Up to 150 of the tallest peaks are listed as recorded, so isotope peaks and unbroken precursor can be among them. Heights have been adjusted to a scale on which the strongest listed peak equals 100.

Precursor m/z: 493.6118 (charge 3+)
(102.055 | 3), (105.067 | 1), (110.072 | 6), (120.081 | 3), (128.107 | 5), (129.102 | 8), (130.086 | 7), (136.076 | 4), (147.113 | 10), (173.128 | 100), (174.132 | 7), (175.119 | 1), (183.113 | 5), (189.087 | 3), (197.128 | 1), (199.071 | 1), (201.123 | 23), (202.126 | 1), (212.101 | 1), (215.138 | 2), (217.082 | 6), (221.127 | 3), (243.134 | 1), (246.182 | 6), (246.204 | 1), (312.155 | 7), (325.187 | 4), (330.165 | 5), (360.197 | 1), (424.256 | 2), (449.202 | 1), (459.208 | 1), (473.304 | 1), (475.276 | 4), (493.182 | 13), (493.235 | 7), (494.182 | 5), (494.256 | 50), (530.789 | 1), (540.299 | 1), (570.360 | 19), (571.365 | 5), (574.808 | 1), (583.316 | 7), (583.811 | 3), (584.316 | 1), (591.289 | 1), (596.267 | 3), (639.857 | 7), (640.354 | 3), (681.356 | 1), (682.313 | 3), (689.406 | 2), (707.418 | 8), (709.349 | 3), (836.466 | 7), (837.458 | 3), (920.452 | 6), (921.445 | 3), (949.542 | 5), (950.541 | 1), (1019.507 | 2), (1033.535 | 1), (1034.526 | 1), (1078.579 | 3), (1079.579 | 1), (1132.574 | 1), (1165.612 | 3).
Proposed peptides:
1. SILSEIEHPNIVK [confident]
Elemental formula: C66H111N17O21; Mass error: -0.3 ppm; Order not fixed by the main ion series: S1-I2, N10-I11
Marked peaks: 173.128 = a2 | 201.123 = b2 | 570.360 = y5 | 147.113 = y1 | 707.418 = y6 | 129.102 = y1-H2O | 130.086 = y1-NH3 | 836.466 = y7 | 639.857 = y11²⁺ | 583.316 = y10²⁺ | 174.132 = a2 iso1 | 312.155 = LSE-H2O internal | 217.082 = SE internal | 110.072 = immonium H | 246.182 = y2 | 330.165 = LSE internal | 571.365 = y5 iso1 | 183.113 = b2-H2O | 949.542 = y8 | 475.276 = y8²⁺ | 325.187 = PNI internal | 640.354 = y11²⁺ iso1 | 1165.612 = y10 | 189.087 = SE-CO internal | 102.055 = immonium E | 1078.579 = y9 | 424.256 = PNIV internal | 215.138 = EI-CO internal | 1079.579 = y9 iso1 | 212.101 = PN internal | 950.541 = y8 iso1 | 473.304 = y4 | 243.134 = EI internal | 199.071 = SE-H2O internal | 530.789 = y9-H2O²⁺ | 202.126 = b2 iso1 | 574.808 = y10-NH3²⁺ | 459.208 = SEIE internal

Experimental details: Organism(s): Saccharomyces cerevisiae. Digestion was done with trypsin. The peptide ions were fragmented by HCD; the mass spectrometer was Q Exactive.